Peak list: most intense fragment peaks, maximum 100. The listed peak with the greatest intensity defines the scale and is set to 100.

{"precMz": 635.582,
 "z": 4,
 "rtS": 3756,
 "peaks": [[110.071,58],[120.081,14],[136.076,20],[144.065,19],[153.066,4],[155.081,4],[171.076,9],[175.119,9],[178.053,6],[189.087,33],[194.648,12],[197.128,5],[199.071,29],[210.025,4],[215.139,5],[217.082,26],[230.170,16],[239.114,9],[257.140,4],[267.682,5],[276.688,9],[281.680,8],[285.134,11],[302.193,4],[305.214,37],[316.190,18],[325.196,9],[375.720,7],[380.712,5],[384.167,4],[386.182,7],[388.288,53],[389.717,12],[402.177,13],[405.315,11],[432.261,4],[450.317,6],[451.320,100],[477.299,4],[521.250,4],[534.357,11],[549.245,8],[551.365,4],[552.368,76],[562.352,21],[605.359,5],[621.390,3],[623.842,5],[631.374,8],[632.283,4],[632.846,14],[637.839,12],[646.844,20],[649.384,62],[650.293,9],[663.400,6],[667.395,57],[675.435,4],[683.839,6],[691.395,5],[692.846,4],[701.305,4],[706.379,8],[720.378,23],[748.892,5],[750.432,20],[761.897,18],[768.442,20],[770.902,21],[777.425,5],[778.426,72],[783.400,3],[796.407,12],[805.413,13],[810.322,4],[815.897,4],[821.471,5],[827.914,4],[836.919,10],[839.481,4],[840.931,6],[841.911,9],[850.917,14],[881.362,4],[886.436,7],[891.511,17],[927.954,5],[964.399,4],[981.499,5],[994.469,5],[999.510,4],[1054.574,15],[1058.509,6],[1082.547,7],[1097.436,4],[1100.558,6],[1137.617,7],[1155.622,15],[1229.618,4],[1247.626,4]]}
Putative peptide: DTK(tmtpro)EIYTHFTC(cam)ATDTK(tmtpro) (prob. 99%)
Calculated mass: 2538.2921 Da; Share of listed intensity explained: 76%; Cleavages seen: 14 of 15; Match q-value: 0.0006; Neutral mass: 2538.299 Da; Order taken from the database: D1-T2
Labelled peaks:
immonium H 110.071
immonium F 120.081
immonium Y 136.076
a2 189.087
b2-H2O 199.071
b2 217.082
internal TH 239.114
internal HF-CO 257.140
y2-H2O²⁺ 267.682
y2²⁺ 276.688
internal HF 285.134
whole tag 305.214
b3-H2O²⁺ 316.190
b3²⁺ 325.196
y4-H2O²⁺ 375.720
b4-H2O²⁺ 380.712
internal YTH-H2O 384.167
internal THF 386.182
b4²⁺ 389.717
internal YTH 402.177
y1 451.320
y2-H2O 534.357
internal YTHF 549.245
y2 552.368
internal K(tmtpro)E 562.352
a3 621.390
b3-H2O 631.374
b8-H2O²⁺ 637.839
b8²⁺ 646.844
b3 649.384
internal TK(tmtpro)E 663.400
y3 667.395
internal K(tmtpro)EI 675.435
y9-H2O²⁺ 683.839
y9²⁺ 692.846
b9²⁺ 720.378
y4-H2O 750.432
b10-H2O²⁺ 761.897
y4 768.442
b10²⁺ 770.902
b4 778.426
y11-H2O²⁺ 815.897
y5-H2O 821.471
y5 839.481
b11-H2O²⁺ 841.911
b11²⁺ 850.917
b12²⁺ 886.436
b5 891.511
b13-H2O²⁺ 927.954
y6-H2O 981.499
b14²⁺ 994.469
y6 999.510
b6 1054.574
y7-H2O 1082.547
y7 1100.558
b7-H2O 1137.617
b7 1155.622
y8-H2O 1229.618
y8 1247.626

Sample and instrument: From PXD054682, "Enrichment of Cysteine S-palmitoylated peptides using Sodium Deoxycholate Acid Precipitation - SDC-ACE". Species in the dataset: Acyrthosiphon pisum and Mus musculus. Cleavage enzyme: trypsin. Fragment ions were generated by HCD.